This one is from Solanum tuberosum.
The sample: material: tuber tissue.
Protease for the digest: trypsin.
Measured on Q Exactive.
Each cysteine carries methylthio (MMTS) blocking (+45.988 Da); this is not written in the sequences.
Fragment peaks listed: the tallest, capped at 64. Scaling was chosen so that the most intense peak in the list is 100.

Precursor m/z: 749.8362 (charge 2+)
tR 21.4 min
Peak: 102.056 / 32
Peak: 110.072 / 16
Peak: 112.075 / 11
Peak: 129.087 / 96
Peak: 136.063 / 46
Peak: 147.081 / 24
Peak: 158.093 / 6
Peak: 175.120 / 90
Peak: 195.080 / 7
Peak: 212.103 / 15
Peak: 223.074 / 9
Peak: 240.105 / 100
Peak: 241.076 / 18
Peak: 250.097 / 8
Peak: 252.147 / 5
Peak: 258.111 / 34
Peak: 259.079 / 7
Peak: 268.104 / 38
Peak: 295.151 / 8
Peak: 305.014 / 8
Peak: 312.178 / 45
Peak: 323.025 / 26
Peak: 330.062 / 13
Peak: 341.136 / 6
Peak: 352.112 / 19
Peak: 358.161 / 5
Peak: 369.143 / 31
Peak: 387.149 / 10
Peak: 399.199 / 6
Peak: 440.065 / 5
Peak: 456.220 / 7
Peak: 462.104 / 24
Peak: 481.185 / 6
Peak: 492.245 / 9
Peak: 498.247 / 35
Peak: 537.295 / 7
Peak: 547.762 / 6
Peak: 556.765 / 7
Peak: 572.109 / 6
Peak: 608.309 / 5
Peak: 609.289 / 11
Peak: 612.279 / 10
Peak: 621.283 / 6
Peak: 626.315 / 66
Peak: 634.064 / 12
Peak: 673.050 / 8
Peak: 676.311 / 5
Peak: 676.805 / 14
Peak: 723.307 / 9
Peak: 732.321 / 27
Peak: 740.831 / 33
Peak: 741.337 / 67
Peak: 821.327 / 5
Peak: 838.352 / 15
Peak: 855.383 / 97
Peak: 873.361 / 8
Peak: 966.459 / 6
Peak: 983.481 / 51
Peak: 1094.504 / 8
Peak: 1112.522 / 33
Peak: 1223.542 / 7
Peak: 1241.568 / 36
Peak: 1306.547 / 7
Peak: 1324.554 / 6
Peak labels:
mz,ion
175.12,y1
312.18,y2
626.32,y4
741.34,y5
855.38,y6
983.48,y7
492.25,y7++
1112.52,y8
556.77,y8++
1241.57,y9
621.28,y9++
258.11,b2
387.15,b3
873.36,b7
1324.55,b10
158.09,y1-NH3
295.15,y2-NH3
608.31,y4-H2O
609.29,y4-NH3
838.35,y6-NH3
966.46,y7-NH3
1094.50,y8-H2O
547.76,y8-H2O++
1223.54,y9-H2O
612.28,y9-H2O++
676.31,y10-H2O++
676.81,y10-NH3++
369.14,b3-H2O
1306.55,b10-H2O
102.06,a1
740.83,p-H2O++
110.07,immonium H
Putative peptide: EQEEKNDQWHR (0.99)
Calculated mass: 1497.6597 Da
Intensity explained: 56%
Bonds covered: 8 of 10
Neutral mass: 1497.658 Da
Residues whose order the peaks leave open: E1-Q2, Q8-W9